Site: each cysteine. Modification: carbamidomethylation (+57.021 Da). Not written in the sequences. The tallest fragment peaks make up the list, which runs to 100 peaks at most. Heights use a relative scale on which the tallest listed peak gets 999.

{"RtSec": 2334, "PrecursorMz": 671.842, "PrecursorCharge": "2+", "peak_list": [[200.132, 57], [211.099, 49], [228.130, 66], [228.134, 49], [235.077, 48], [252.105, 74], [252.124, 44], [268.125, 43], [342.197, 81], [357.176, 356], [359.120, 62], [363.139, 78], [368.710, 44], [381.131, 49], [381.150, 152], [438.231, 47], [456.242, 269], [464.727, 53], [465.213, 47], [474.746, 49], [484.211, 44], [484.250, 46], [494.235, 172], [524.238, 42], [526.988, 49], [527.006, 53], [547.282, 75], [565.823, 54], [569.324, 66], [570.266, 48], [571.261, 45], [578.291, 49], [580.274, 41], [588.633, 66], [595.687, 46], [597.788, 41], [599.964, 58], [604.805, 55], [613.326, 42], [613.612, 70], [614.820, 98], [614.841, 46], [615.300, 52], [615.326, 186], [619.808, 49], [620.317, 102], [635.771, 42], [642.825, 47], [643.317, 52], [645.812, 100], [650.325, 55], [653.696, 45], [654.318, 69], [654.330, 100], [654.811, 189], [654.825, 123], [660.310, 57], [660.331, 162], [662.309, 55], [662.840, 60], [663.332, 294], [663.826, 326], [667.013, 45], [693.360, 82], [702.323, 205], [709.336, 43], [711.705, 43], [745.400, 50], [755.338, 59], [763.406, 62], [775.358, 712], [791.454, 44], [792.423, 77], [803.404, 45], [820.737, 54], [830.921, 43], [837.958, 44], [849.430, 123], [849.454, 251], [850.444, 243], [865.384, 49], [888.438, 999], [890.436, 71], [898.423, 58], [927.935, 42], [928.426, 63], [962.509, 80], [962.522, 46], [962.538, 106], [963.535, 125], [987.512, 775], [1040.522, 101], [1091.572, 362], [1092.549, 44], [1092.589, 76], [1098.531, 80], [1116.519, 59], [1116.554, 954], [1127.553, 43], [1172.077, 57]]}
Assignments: y4 at 580.274 | y5 at 693.360 | y6 at 792.423 | y7 at 849.454 | y8 at 962.538 | y9 at 1091.572 | y10²⁺ at 614.820 | b2 at 252.105 | b3 at 381.150 | b4 at 494.235 | b6 at 650.325 | b7 at 763.406 | b3-H2O at 363.139 | b7-H2O at 745.400 | prec-H2O²⁺ at 662.840 | prec-NH3²⁺ at 663.332 | y8 13C at 963.535
Hits:
1. NHEIGVLFEER [99%]
Modified residues: none | Molecular formula: C59H91N17O19 | Calculated monoisotopic mass: 1341.6677 Da | Cleavages seen: 7 of 10 | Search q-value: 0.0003 | Protein match: Phospholipase D-like domain-containing protein (NEF87_000212, A0ABY6HNF3) | Location: 118-128 | Taxon: Candidatus Lokiarchaeum

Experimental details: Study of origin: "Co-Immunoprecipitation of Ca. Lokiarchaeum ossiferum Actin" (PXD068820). The specimen is from Candidatus Lokiarchaeum ossiferum. Recorded for this sample: material: formaldehyde-crosslinked cell lysate; treatment: anti-Lokiactin antibody pull-down; extract: immunoprecipitation, on-bead digest. Protein cleavage by trypsin. The experiment used timsTOF HT as its mass spectrometer.